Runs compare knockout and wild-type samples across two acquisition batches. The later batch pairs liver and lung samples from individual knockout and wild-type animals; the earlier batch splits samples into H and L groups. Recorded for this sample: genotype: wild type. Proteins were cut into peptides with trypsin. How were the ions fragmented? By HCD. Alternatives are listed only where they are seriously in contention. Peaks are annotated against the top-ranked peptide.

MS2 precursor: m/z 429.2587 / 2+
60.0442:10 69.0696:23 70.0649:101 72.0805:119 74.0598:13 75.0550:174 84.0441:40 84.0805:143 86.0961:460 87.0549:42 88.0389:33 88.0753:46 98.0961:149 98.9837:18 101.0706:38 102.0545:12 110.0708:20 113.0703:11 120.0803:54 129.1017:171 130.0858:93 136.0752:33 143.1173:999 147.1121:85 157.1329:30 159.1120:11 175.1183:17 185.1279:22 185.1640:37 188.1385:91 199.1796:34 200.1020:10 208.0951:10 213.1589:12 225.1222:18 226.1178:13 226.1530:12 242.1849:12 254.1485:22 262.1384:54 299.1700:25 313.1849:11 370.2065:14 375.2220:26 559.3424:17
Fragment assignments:
ion	m/z
a1	143.1173
Imm-L/I	86.0961
y1-H2O	129.1017
Imm-K-NH3	84.0805
y1-NH3	130.0858
y1	147.1121
y2	262.1384
Imm-Q-NH3	84.0441
Imm-Q	101.0706
Imm-D	88.0389
AL-CO internal	157.1329
y3	375.2220
b2	299.1700
AL internal	185.1279
y5	559.3424
b3	370.2065
QAL internal	313.1849
QA internal	200.1020
Proposed sequence: (+57.02)-IQALLDK
ID confidence: 60%
Also possible: anything else (40%)
Neutral mass: 856.503 Da